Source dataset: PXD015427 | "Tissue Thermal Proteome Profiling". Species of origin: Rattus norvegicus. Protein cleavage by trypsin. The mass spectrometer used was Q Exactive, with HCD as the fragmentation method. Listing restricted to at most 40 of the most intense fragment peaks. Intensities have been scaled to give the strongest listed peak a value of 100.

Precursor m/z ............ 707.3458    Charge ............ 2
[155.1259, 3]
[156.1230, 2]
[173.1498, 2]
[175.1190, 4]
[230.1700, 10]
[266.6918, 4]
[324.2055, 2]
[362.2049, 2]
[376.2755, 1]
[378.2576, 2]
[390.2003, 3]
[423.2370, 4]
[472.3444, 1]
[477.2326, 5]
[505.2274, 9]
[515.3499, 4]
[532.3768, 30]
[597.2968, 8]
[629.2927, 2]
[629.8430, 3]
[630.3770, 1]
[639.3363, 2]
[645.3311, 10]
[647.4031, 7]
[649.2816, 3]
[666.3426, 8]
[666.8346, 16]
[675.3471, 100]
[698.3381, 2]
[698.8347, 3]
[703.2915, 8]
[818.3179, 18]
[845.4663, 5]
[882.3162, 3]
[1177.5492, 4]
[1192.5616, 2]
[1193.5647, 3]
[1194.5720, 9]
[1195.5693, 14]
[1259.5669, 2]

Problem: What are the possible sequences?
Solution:
1. (tmt)-C(cam)DM(ox)DDK(tmt)R (0.99)

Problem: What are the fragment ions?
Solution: y1 at 175.12, cleaved tag at 230.17, a1 at 362.20, b1 at 390.20, a2 at 477.23, b2 at 505.23, y2-NH3 at 515.35, y2 at 532.38, y3-NH3 at 630.38, y3 at 647.40, p-CH4SO²⁺ at 675.35, p-H2O²⁺ at 698.34, p-NH3²⁺ at 698.83, b4-CH4SO at 703.29, b5-CH4SO at 818.32, y5-CH4SO at 845.47, b5 at 882.32

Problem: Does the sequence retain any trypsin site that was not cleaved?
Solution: Missed cleavages: 1; C-terminal to K6.

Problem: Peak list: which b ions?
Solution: b1, b2 and b5.